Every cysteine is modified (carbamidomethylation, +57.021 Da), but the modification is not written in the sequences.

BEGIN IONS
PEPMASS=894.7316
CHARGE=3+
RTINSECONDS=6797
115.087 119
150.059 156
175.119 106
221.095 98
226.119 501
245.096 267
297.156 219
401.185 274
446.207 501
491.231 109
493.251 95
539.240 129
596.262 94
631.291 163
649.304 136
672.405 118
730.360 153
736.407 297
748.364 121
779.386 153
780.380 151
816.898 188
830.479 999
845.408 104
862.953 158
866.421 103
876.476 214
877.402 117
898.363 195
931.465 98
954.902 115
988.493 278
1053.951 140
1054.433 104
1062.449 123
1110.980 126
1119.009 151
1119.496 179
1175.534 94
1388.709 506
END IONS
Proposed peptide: MQHHMQQMQQGNMGQISQLPQAM [probable, 90%]
PTMs: none
Chemical formula: C108H176N36O34S5
Matched intensity: 19%
Bond coverage: 6 of 22
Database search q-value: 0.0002
From protein: histone acetyltransferase (EP300, A0A8V0YJ98)
Measured neutral mass: 2681.173 Da
Residues whose order the peaks leave open: M1-Q15, S17-Q18, P20-Q21
What each peak is:
446.21	y4
898.36	b15^2
150.06	y1
1119.01	b19^2
1053.95	b18-17^2
1062.45	b18^2
954.90	b16^2
221.10	y2

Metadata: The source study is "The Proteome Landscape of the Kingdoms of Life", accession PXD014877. Experimental condition: organism: Gallus gallus; fraction: high-pH fraction 7. Proteins were cut into peptides with trypsin. Acquisition details: instrument Q Exactive, fragmentation HCD.